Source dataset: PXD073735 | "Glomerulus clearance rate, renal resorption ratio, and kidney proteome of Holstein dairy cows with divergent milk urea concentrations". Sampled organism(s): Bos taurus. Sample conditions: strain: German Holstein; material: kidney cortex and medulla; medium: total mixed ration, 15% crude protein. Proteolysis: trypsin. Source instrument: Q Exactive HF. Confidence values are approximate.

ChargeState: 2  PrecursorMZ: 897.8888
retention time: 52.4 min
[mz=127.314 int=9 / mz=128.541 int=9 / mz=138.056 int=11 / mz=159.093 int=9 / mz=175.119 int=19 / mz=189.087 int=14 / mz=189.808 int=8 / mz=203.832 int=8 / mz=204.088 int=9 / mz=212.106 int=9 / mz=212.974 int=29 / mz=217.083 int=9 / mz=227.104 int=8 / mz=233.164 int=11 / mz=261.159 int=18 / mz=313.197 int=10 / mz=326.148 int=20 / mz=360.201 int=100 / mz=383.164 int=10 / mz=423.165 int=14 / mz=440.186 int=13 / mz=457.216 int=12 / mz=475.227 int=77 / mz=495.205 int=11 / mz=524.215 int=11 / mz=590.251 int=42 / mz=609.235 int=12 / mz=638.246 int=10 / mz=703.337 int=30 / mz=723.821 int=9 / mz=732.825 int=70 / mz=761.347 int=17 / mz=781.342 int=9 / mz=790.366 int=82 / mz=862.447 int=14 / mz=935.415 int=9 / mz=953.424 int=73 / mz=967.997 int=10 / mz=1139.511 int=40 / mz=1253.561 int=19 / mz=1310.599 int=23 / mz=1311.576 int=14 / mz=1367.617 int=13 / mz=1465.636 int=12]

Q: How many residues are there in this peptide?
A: 18 residues in total.

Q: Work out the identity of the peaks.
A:
y1 +R: 175.119
y4 +GGA: 360.201
y5 +N[Deamidated]: 475.227
y6 +D: 590.251
y7 +L: 703.337
y8 +S: 790.366
y9 +Y: 953.424
y10 +W: 1139.511
y11 +N: 1253.561
y12 +G: 1310.599
y13 +G: 1367.617
y14(2+) +P: 732.825
y15(2+) +G: 761.347
b2 +SE: 217.083
y9-H2O: 935.415
y14-H2O(2+): 723.821
y16-NH3(2+): 781.342
b7-H2O: 524.215
b8-H2O: 638.246
a2: 189.087
PGGN internal: 326.148
immonium W: 159.093

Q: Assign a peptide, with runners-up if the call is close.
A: SEGGPGGNWYSLDN[Deamidated]GGAR
P(correct): 99%

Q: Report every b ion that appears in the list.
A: b2.